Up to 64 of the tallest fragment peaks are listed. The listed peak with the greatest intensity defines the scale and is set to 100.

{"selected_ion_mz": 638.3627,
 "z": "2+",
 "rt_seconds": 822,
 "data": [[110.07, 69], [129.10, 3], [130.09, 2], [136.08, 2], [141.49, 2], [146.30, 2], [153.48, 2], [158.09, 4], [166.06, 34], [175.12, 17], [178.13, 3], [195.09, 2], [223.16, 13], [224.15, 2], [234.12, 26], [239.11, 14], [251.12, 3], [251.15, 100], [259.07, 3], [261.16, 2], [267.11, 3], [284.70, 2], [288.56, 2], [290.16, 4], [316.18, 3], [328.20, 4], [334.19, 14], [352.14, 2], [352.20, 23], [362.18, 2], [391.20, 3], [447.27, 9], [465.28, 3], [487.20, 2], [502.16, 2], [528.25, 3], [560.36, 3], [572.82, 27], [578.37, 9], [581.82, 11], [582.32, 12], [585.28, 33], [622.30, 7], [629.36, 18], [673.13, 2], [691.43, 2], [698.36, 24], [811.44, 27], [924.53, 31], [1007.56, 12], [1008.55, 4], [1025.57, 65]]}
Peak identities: y(1) at 175.12, y(3) at 391.20, y(4) at 528.25, y(5) at 585.28, y(6) at 698.36, y(7) at 811.44, y(8) at 924.53, y(9) at 1025.57, y(10)^2+ at 581.82, b(2) at 251.15, b(3) at 352.20, b(4) at 465.28, b(5) at 578.37, y(1)-NH3 at 158.09, y(9)-H2O at 1007.56, y(9)-NH3 at 1008.55, y(10)-H2O^2+ at 572.82, b(3)-H2O at 334.19, b(4)-H2O at 447.27, b(5)-H2O at 560.36, a(2) at 223.16, precursor-H2O^2+ at 629.36, internal-GH at 195.09, internal-HT at 239.11, Imm-H at 110.07, y(10)^2+ 13C at 582.32
Top candidate: IHTLLIGHSER [99%]
Mods: none
Share of listed intensity explained: 82%
Cleavages seen: 9 of 10
Protein: Triosephosphate isomerase (tpiA, P56076)
Protein's organism: Helicobacter pylori
Precursor neutral mass: 1274.711 Da
Order not fixed by the main ion series: S9-E10

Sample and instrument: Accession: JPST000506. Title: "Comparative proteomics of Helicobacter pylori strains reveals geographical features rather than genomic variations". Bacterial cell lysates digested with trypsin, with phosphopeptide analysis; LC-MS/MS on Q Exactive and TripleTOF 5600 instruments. The sample: organism: Helicobacter pylori. Cleavage enzyme: trypsin.